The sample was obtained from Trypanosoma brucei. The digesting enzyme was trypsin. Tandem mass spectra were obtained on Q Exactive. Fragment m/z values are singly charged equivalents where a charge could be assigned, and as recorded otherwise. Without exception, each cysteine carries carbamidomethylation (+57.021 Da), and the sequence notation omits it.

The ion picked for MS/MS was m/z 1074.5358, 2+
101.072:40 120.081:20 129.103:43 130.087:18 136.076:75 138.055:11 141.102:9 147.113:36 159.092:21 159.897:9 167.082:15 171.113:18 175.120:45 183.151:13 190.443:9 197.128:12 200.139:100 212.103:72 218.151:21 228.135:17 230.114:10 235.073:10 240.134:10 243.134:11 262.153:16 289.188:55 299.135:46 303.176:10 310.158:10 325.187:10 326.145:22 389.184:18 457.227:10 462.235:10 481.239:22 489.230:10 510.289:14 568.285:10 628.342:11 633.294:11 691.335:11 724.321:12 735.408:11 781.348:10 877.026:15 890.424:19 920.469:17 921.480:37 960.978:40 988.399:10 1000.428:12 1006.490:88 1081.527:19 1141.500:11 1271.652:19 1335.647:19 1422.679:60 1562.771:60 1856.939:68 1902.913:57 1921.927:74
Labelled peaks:
y1 +K 147.113
y2 +A 218.151
y3 +A 289.188
y7 735.408
y8 +W 921.480
y12 1335.647
y13 +S 1422.679
y18^2+ 960.978
b2 +NL 228.135
b3 +P 325.187
y1-H2O 129.103
y1-NH3 130.087
y18-CH4SO 1856.939
y18-H2O 1902.913
a2 200.139
int. PNS 299.135
immonium W 159.092
Top hit: NLPNSSLSGDEIWSM(ox)LVAAK, probability 90%
Modified residues: oxidation on M15; Calculated monoisotopic mass: 2147.0569 Da; Mass error: +0.1 ppm; Intensity explained: 41%; Source protein: Uncharacterized protein (Tb07.26A24.470, Q57X86); Observed mass: 2147.057 Da; Order not fixed by the main ion series: N1-L2, N4-L7, G9-I12, S14-V17